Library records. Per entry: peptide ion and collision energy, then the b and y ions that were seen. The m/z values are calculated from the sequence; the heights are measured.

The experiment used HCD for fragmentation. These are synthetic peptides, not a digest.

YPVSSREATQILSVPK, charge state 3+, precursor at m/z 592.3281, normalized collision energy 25
147.11/2 (y1)
244.17/31 (y2)
261.12/22 (b2)
343.23/2 (y3)
360.19/6 (b3)
430.27/2 (y4)
496.25/2 (b9²⁺)
543.35/8 (y5)
560.28/8 (b10²⁺)
616.82/9 (b11²⁺)
656.43/6 (y6)
664.88/8 (y12²⁺)
673.36/5 (b12²⁺)
708.40/77 (y13²⁺)
716.88/6 (b13²⁺)
757.93/100 (y14²⁺)
784.49/2 (y7)
806.46/58 (y15²⁺)

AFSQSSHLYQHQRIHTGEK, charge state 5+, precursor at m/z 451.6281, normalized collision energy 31
147.11/71 (y1)
219.11/37 (b2)
276.16/8 (y2)
333.18/41 (y3)
420.74/5 (y7²⁺)
434.22/47 (y4)
484.77/25 (y8²⁺)
503.94/7 (y12³⁺)
524.26/6 (b13³⁺)
549.62/52 (y13³⁺)
553.30/60 (y9²⁺)
571.28/11 (y5)
578.63/21 (y14³⁺)
607.64/100 (y15³⁺)
617.33/34 (y10²⁺)
650.33/22 (y16³⁺)
679.34/20 (y17³⁺)
684.37/10 (y6)
698.86/98 (y11²⁺)
755.40/80 (y12²⁺)
823.93/31 (y13²⁺)
867.45/17 (y14²⁺)
910.95/24 (b15²⁺)
968.53/7 (y8)

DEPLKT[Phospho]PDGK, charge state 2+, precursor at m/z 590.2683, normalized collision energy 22
147.11/2 (y1)
204.13/15 (y2)
245.08/12 (b2)
342.13/2 (b3)
416.21/14 (y4)
455.21/3 (b4)
468.23/100 (y8²⁺)
532.75/11 (y9²⁺)
583.31/2 (b5)
597.23/3 (y5)
725.32/6 (y6)
764.32/7 (b6)
838.41/2 (y7)
935.46/18 (y8)
976.40/12 (b8)

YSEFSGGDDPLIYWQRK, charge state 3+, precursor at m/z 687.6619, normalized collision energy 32
147.11/2 (y1)
251.10/38 (b2)
303.21/12 (y2)
380.15/18 (b3)
390.71/5 (y5²⁺)
431.27/21 (y3)
447.25/4 (y6²⁺)
503.80/2 (y7²⁺)
527.21/4 (b4)
552.32/80 (y8²⁺)
609.84/16 (y9²⁺)
617.35/47 (y4)
667.35/5 (y10²⁺)
695.86/12 (y11²⁺)
724.37/34 (y12²⁺)
767.89/50 (y13²⁺)
780.42/100 (y5)
841.42/22 (y14²⁺)
893.50/31 (y6)
905.94/7 (y15²⁺)
949.46/8 (y16²⁺)
958.34/2 (b9)
1006.58/10 (y7)
1103.64/53 (y8)
1218.66/7 (y9)
1333.69/2 (y10)
1390.71/2 (y11)
1447.73/4 (y12)
1534.76/4 (y13)

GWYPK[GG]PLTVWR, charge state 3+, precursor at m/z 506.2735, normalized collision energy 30
175.12/8 (y1)
244.11/67 (b2)
361.20/10 (y2)
386.23/10 (y6²⁺)
407.17/6 (b3)
460.27/11 (y3)
507.30/10 (y7²⁺)
555.82/100 (y8²⁺)
561.31/36 (y4)
637.36/40 (y9²⁺)
674.40/12 (y5)
746.36/2 (b5)
771.45/76 (y6)
1013.59/5 (y7)

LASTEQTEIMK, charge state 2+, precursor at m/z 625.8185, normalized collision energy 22
147.11/12 (y1)
185.13/74 (b2)
272.16/17 (b3)
278.15/17 (y2)
373.21/5 (b4)
391.24/10 (y3)
439.72/2 (y7²⁺)
490.24/5 (y8²⁺)
502.25/7 (b5)
520.28/7 (y4)
533.76/60 (y9²⁺)
569.28/12 (y10²⁺)
621.33/17 (y5)
630.31/5 (b6)
731.36/5 (b7)
749.39/24 (y6)
860.40/5 (b8)
878.43/29 (y7)
973.48/7 (b9)
979.48/24 (y8)
1066.51/100 (y9)
1104.52/5 (b10)
1137.55/14 (y10)

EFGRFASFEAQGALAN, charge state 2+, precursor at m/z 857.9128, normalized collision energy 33
133.06/61 (y1)
204.10/51 (y2)
277.12/16 (b2)
317.18/16 (y3)
388.22/3 (y4)
445.24/5 (y5)
471.73/6 (b8²⁺)
490.24/15 (b4)
536.25/24 (b9²⁺)
571.77/20 (b10²⁺)
573.30/3 (y6)
635.80/17 (b11²⁺)
637.31/6 (b5)
644.34/3 (y7)
664.31/100 (b12²⁺)
699.83/12 (b13²⁺)
708.35/29 (b6)
795.38/23 (b7)
942.45/32 (b8)
1071.49/70 (b9)
1142.53/52 (b10)
1270.59/33 (b11)
1327.61/14 (b12)
1398.64/53 (b13)
1511.73/13 (b14)

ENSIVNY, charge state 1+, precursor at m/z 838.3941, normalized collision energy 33
182.08/7 (y1)
244.09/39 (b2)
296.12/26 (y2)
331.12/100 (b3)
395.19/7 (y3)
444.21/28 (b4)
543.28/9 (b5)

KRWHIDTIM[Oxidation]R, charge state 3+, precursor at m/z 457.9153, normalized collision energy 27
175.12/11 (y1)
285.20/3 (b2)
304.67/65 (b4²⁺)
322.15/5 (y2)
361.22/100 (b5²⁺)
382.70/7 (y6²⁺)
418.73/66 (b6²⁺)
435.24/11 (y3)
451.23/3 (y7²⁺)
469.25/15 (b7²⁺)
471.28/3 (b3)
525.80/8 (b8²⁺)
536.29/42 (y4)
544.27/3 (y8²⁺)
599.31/6 (b9²⁺)
608.34/54 (b4)
622.32/13 (y9²⁺)
651.31/94 (y5)
764.40/15 (y6)
836.45/2 (b6)

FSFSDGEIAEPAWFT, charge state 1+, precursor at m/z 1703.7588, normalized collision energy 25
453.21/2 (y3)
584.24/2 (b5)
621.30/73 (y5)
750.35/21 (y6)
770.30/8 (b7)
821.38/13 (y7)
883.38/16 (b8)
934.47/8 (y8)
954.42/14 (b9)
1063.51/1 (y9)
1083.46/100 (b10)
1120.53/5 (y10)
1180.52/2 (b11)
1235.56/1 (y11)
1251.55/24 (b12)
1322.59/2 (y12)
1437.63/37 (b13)
1469.66/2 (y13)
1556.69/1 (y14)
1584.70/24 (b14)

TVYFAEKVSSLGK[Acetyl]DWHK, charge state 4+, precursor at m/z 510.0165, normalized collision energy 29
147.11/15 (y1)
201.12/42 (b2)
284.17/4 (y2)
378.20/2 (y5²⁺)
406.71/13 (y6²⁺)
463.25/10 (y7²⁺)
470.25/16 (y3)
485.92/2 (y12³⁺)
506.76/4 (y8²⁺)
509.60/15 (y13³⁺)
550.28/10 (y9²⁺)
558.63/25 (y14³⁺)
585.28/10 (y4)
599.81/4 (y10²⁺)
612.98/74 (y15³⁺)
613.33/73 (b11²⁺)
646.00/4 (y16³⁺)
663.86/17 (y11²⁺)
728.38/19 (y12²⁺)
755.38/14 (y5)
763.90/100 (y13²⁺)
812.40/39 (y6)
837.44/54 (y14²⁺)
918.97/3 (y15²⁺)
925.49/4 (y7)
1012.52/8 (y8)
1099.55/22 (y9)
1198.62/10 (y10)

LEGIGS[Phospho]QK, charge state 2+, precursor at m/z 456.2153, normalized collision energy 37
147.11/75 (y1)
243.13/100 (b2)
275.17/19 (y2)
300.16/39 (b3)
499.19/6 (y4)
669.30/20 (y6)

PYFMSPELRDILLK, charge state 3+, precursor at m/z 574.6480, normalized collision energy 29
147.11/26 (y1)
187.14/1 (y3²⁺)
260.20/17 (y2)
261.12/45 (b2)
373.28/4 (y3)
408.19/15 (b3)
435.79/13 (y7²⁺)
486.36/7 (y4)
539.23/1 (b4)
548.84/16 (y9²⁺)
592.36/28 (y10²⁺)
618.79/11 (b10²⁺)
626.26/1 (b5)
657.88/31 (y11²⁺)
675.33/7 (b11²⁺)
731.41/100 (y12²⁺)
812.94/55 (y13²⁺)
852.36/1 (b7)
870.58/3 (y7)
1096.67/13 (y9)
1183.70/10 (y10)
1314.74/3 (y11)